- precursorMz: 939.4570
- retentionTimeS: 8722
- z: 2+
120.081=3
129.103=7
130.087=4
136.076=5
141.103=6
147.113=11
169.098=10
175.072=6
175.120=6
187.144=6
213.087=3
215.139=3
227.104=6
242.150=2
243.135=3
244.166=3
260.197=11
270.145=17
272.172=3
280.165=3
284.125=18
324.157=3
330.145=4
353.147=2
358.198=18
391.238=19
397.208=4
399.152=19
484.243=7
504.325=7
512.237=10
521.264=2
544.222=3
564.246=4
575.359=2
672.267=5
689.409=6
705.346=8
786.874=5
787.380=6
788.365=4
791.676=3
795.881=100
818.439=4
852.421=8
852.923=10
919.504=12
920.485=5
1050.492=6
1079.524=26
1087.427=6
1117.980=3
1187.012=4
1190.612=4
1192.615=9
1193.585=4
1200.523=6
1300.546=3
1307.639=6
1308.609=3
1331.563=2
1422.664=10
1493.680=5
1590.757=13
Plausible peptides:
  SSLPADDLC(cam)TENAIMLK | 0.99
Modified residues: carbamidomethylation on C9 | Error: +4.5 ppm | Bonds covered: 14 of 16
Peak identities:
mz,ion
129.103,y1-H2O+
130.087,y1-NH3+
141.103,int(PA-CO)
147.113,y1+
169.098,int(PA)
175.072,b2+
260.197,y2+
270.145,b3-H2O+
284.125,int(PAD)
391.238,y3+
397.208,int(LPAD)
399.152,int(PADD)
504.325,y4+
512.237,int(PADDL)
575.359,y5+
672.267,int(PADDLC(cam))
689.409,y6+
786.874,y14-H2O++
787.380,y14-H2O++ iso1
795.881,y14++
818.439,y7+
852.421,y15++
852.923,y15++ iso1
919.504,y8+
1079.524,y9+
1192.615,y10+
1307.639,y11+
1422.664,y12+
1590.757,y14+

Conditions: The analysed material came from Homo sapiens. Conditions of this sample: material: colorectal tissue, microdissected cells (FFPE); clinical group: adenoma. Precursor fragmentation: HCD.